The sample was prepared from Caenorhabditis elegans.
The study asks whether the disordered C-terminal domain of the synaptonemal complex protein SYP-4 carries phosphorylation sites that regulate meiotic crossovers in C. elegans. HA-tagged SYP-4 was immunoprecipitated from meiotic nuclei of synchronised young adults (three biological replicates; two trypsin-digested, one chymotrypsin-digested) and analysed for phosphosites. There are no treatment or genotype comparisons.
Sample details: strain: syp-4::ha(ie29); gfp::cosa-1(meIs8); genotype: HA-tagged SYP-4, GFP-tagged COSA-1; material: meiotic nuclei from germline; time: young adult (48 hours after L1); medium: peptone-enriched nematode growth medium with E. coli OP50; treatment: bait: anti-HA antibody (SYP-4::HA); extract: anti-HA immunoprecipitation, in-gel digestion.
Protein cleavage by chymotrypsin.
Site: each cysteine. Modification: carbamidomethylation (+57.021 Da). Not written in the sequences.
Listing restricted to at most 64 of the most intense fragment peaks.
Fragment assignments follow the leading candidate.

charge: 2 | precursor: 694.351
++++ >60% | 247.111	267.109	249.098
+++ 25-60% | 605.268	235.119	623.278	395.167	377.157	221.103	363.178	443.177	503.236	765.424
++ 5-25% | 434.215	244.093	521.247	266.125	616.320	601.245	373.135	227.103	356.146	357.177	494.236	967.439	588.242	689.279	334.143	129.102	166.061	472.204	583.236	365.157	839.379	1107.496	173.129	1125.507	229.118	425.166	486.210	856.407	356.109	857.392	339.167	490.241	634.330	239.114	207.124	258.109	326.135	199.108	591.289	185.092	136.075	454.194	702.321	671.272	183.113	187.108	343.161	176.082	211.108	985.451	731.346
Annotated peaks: 267.11 is b2; 249.10 is b2-H2O; 605.27 is b5-H2O; 623.28 is b5; 395.17 is b3; 377.16 is b3-H2O; 363.18 is internal PHQ; 765.42 is y7; 434.22 is internal PHQA; 521.25 is internal PHQAS; 357.18 is internal QLD; 494.24 is internal HQLD; 967.44 is b8-H2O; 839.38 is b7-H2O; 1125.51 is b10-H2O; 857.39 is b7; 490.24 is b4-H2O; 634.33 is internal PHQASI; 239.11 is a2; 702.32 is b6-H2O; 985.45 is b8
Top candidate: EHQLDPHQASIL
Confidence in the match: 0.90
Alternative assignments: none in contention
Chemical formula: C60H94N18O20; Explained intensity: 45%; Cleavages seen: 5 of 11; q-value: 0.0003; From protein: La-related protein 1 (larp-1, D5MCN2); Residues: 498-509; Taxon: Caenorhabditis elegans; Precursor neutral mass: 1386.687 Da